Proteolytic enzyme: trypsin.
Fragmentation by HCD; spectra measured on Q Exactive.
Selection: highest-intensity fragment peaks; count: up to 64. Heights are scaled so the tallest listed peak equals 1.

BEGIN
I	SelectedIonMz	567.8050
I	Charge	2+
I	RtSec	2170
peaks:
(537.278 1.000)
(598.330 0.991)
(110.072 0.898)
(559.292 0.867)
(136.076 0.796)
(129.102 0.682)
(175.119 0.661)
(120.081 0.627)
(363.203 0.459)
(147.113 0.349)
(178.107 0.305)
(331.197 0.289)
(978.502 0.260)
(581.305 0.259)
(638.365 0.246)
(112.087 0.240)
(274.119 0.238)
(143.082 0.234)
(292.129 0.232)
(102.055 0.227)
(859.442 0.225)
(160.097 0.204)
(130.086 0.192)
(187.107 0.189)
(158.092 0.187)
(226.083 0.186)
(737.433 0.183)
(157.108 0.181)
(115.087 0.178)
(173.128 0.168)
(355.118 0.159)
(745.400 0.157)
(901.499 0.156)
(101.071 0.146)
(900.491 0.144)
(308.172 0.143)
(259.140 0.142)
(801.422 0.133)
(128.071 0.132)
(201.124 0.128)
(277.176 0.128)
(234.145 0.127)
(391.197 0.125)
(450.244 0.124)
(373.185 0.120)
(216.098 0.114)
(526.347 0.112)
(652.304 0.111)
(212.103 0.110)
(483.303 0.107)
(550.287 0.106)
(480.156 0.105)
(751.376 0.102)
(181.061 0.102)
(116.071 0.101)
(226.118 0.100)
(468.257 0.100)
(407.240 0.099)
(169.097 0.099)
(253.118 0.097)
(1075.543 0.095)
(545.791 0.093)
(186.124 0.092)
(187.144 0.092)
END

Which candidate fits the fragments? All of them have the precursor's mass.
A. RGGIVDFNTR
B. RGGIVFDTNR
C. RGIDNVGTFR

A: RGGIVDFNTR. Matched b and y fragment ions: 9 for A, 6 for B and 2 for C.

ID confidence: secure, 99%
Ions assigned: 537.278 y4; 598.330 b6; 559.292 p-NH3 2+; 175.119 y1; 120.081 imm F; 978.502 y9; 581.305 b6-NH3; 112.087 imm R-NH3; 859.442 b8; 158.092 y1-NH3; 157.108 y1-H2O; 745.400 b7; 259.140 y2-NH3; 373.185 y3-NH3; 652.304 y5; 483.303 b5; 751.376 y6